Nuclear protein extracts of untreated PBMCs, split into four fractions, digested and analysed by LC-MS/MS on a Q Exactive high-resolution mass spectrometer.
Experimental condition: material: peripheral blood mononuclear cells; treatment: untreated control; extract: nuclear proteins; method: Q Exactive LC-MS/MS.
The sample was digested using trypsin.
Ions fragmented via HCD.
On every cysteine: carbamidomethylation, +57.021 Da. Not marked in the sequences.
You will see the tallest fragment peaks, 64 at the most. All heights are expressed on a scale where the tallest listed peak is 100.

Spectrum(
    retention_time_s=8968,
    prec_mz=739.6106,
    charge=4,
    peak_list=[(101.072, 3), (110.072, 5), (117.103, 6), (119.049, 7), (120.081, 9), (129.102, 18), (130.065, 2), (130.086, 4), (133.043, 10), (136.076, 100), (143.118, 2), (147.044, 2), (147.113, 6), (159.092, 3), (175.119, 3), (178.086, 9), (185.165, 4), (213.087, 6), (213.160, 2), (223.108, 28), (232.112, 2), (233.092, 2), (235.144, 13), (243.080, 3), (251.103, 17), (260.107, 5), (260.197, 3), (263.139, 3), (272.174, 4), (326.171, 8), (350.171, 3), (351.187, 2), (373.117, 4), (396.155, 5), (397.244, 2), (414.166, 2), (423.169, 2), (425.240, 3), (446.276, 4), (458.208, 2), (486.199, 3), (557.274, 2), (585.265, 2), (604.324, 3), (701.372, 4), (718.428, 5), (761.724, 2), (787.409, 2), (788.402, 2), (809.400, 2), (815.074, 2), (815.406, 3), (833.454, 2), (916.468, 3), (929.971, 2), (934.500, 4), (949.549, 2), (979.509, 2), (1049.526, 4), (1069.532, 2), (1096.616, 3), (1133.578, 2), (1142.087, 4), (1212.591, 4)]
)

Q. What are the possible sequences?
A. YSYVCPDLVKEFNKYDTDGSKWIK
Confidence: 99%

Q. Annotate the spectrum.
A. 120.08 = imm F, 129.10 = y_1-H2O, 130.09 = y_1-NH3, 133.04 = imm C(cam), 136.08 = imm Y, 147.11 = y_1, 159.09 = imm W, 185.17 = internal LV-CO, 213.09 = internal PD, 213.16 = internal LV, 223.11 = a_2, 232.11 = internal VC-CO, 233.09 = b_2-H2O, 235.14 = internal YV-CO, 251.10 = b_2, 260.11 = internal VC, 260.20 = y_2, 263.14 = internal YV, 326.17 = internal PDL, 350.17 = internal SYV, 373.12 = internal CPD, 396.16 = b_3-H2O, 414.17 = b_3, 423.17 = internal YVC, 425.24 = internal PDLV, 446.28 = y_3, 486.20 = internal CPDL, 718.43 = y_6, 761.72 = y_19(3+), 815.07 = y_20(3+), 815.41 = y_20(3+)+i, 833.45 = y_7, 929.97 = y_15(2+), 934.50 = y_8, 979.51 = y_16(2+), 1049.53 = y_9, 1133.58 = y_19-NH3(2+), 1142.09 = y_19(2+), 1212.59 = y_10